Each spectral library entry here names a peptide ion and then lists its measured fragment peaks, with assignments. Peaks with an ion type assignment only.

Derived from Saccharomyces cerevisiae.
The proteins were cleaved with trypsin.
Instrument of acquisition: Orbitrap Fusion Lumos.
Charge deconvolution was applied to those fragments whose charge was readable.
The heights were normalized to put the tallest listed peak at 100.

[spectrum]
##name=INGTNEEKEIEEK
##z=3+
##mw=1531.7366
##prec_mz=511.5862
  211.108|10 [b2-NH3]
  257.161|6 [a3]
  258.145|13 [y2-H2O]
  276.156|16 [y2]
  387.188|10 [y3-H2O]
  405.199|8 [y3]
  518.283|9 [y4]
  574.277|9 [y9^2+]
  615.798|6 [y10-H2O^2+]
  647.326|14 [y5]
  701.328|9 [y12-H2O^2+]
  775.422|17 [y6]
  904.465|13 [y7]
  1033.505|11 [y8]
  1147.547|11 [y9]
  1248.596|17 [y10]
  1305.619|65 [y11]
  1402.636|78 [y12-NH3]
  1419.661|100 [y12]
ID confidence: 99%

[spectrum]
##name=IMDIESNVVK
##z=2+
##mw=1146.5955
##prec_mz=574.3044
  217.137|52 [a2]
  245.132|10 [b2]
  360.160|12 [b3]
  528.320|7 [y5-H2O]
  546.328|21 [y5]
  675.369|20 [y6]
  788.453|13 [y7]
  903.479|100 [y8]
  1034.520|42 [y9]
ID confidence: 99%

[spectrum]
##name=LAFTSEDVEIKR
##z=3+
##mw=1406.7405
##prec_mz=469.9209
  185.128|30 [b2]
  332.109|10 [internal SED]
  416.298|10 [y3]
  488.260|30 [y8^2+]
  545.342|27 [y4]
  612.318|20 [y10^2+]
  644.410|33 [y5]
  759.438|56 [y6]
  888.480|36 [y7]
  975.513|100 [y8]
  1076.561|88 [y9]
ID confidence: 95%

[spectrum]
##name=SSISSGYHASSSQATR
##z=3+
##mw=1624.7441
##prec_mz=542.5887
  270.145|9 [b3-H2O]
  736.358|17 [y7]
  807.397|29 [y8]
  944.457|36 [y9]
  1164.541|9 [y11]
  1251.574|19 [y12]
  1320.595|12 [y13-H2O]
  1338.605|100 [y13]
  1451.689|27 [y14]
  1538.730|10 [y15]
ID confidence: 99%

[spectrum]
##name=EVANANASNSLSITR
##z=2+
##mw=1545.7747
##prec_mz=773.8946
  186.088|21 [internal AN]
  201.124|42 [a2]
  211.108|6 [b2-H2O]
  229.119|18 [b2]
  257.125|8 [internal ANA]
  276.167|11 [y2]
  282.146|11 [b3-H2O]
  300.157|4 [b3]
  356.195|2 [internal VANA]
  371.169|3 [internal ANAN]
  389.252|6 [y3]
  396.189|6 [b4-H2O]
  397.173|4 [b4-NH3]
  414.200|3 [b4]
  467.226|14 [b5-H2O]
  476.284|22 [y4]
  485.236|6 [b5]
  589.368|11 [y5]
  652.303|5 [b7-H2O]
  676.400|19 [y6]
  790.443|29 [y7]
  859.468|2 [y8-H2O]
  860.451|5 [y8-NH3]
  877.475|78 [y8]
  930.495|9 [y9-H2O]
  948.512|68 [y9]
  1044.543|4 [y10-H2O]
  1045.529|17 [y10-NH3]
  1062.554|100 [y10]
  1116.567|9 [y11-NH3]
  1133.592|50 [y11]
  1230.607|11 [y12-NH3]
  1247.635|41 [y12]
  1301.643|9 [y13-NH3]
  1318.671|33 [y13]
ID confidence: 99%